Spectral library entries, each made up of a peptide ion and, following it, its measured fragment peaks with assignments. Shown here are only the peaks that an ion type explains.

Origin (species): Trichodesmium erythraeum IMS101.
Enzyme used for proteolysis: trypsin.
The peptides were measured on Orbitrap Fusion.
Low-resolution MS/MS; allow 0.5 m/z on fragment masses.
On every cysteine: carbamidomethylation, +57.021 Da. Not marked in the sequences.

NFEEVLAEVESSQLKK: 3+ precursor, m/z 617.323
128.96 381 y1-H2O
147.04 189 y1
234.04 989 a2
262.01 215 b2
275.10 209 y2
388.12 202 y3
524.13 314 y9²⁺
560.15 341 y10²⁺
571.99 267 b10-H2O²⁺
690.31 392 y6
819.38 860 y7
820.38 403 y7 13C
918.41 625 y8
919.46 393 y8 13C
1047.45 787 y9
1048.39 214 y9 13C
1118.51 999 y10
1119.50 488 y10 13C
1231.60 235 y11
Estimated confidence: very high, 99%

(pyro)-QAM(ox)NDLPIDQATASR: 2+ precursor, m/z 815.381
329.98 446 b3
444.10 137 b4
505.17 131 y5
559.03 647 b5
633.31 338 y6
748.00 475 y7
958.35 999 y9
Estimated confidence: very high, 99%

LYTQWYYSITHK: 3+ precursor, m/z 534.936
136.08 999 imm. Y
159.10 148 imm. W
249.05 244 a2
266.06 112 y2-H2O
277.10 134 b2
284.14 263 y2
367.16 53 y3-H2O
375.11 45 y6²⁺
385.16 223 y3
386.19 69 y3 13C
498.27 54 y4
585.24 419 y5
586.24 75 y5 13C
692.16 55 b5
730.30 84 y6-H2O
748.28 403 y6
749.34 152 y6 13C
911.36 165 y7
912.34 63 y7 13C
1079.41 49 y8-H2O
1097.39 222 y8
1098.44 145 y8 13C
Estimated confidence: very high, 99%

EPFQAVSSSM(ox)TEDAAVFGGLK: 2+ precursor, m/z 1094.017
199.05 264 a2
484.16 999 b4-H2O
521.27 775 y5
522.23 273 y5 13C
555.17 941 b5-H2O
573.20 316 b5
620.25 557 y6
672.22 233 b6
762.43 285 y8
905.35 264 a9
1006.30 250 y10
1107.43 315 y11
1515.50 306 y15
Estimated confidence: very high, 99%

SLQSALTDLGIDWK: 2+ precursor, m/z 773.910
129.06 176 y1-H2O
147.05 168 y1
159.02 198 imm. W
173.08 957 a2
201.03 449 b2
311.06 237 b3-H2O
329.08 350 b3
333.10 999 y2
398.10 264 b4-H2O
448.14 579 y3
449.18 181 y3 13C
469.13 181 b5-H2O
600.22 166 b6
618.17 452 y5
731.35 461 y6
846.34 352 y7
847.29 216 y7 13C
929.39 371 b9
947.37 835 y8
948.37 248 y8 13C
1060.36 627 y9
1061.42 285 y9 13C
1131.55 367 y10
1218.44 425 y11
1219.43 314 y11 13C
Estimated confidence: very high, 99%